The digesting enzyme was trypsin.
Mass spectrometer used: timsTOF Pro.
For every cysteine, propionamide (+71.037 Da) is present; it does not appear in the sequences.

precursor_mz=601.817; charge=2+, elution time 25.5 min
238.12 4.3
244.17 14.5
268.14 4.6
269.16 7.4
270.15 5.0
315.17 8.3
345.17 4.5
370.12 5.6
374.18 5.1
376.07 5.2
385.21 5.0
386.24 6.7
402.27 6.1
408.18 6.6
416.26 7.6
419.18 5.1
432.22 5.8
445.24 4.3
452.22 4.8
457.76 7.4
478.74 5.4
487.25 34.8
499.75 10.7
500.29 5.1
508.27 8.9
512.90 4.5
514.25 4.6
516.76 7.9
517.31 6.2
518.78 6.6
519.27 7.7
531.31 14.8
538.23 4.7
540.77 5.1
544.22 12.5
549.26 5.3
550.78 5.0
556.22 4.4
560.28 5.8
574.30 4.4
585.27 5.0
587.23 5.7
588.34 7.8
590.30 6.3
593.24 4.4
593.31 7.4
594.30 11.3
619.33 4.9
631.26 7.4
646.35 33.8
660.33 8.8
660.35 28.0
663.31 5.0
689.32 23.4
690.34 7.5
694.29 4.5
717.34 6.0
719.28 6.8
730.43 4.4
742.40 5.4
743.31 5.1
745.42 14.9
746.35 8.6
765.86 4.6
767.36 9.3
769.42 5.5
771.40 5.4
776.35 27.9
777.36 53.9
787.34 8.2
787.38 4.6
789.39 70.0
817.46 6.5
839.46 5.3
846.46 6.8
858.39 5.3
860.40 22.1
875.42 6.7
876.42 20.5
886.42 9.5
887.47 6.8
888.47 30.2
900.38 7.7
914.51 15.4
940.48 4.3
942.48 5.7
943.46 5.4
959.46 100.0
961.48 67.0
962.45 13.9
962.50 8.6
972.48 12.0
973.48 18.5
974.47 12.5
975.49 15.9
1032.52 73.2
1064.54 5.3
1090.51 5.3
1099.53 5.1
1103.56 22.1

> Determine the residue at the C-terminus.
Lysine, i.e. K.

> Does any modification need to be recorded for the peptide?
No, none.

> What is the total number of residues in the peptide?
Peptide length = 12 residues.

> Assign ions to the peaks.
y4 402.27
y5 531.31
y6 660.35
y7 789.39
y8 888.47
y9 975.49
y10 1032.52
y10²⁺ 516.76
y11 1103.56
b4 315.17
b9 858.39
y7-H2O 771.40
precursor-NH3²⁺ 593.31
internal EGVV 385.21

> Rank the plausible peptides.
VAGSVEEEGVVK (very high)

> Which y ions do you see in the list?
y4, y5, y6, y7, y8, y9, y10 and y11.

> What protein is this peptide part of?
Isoform 2 of Ribosomal protein S6 kinase alpha-2 (RPS6KA2, Q15349-2), residues 53 to 64.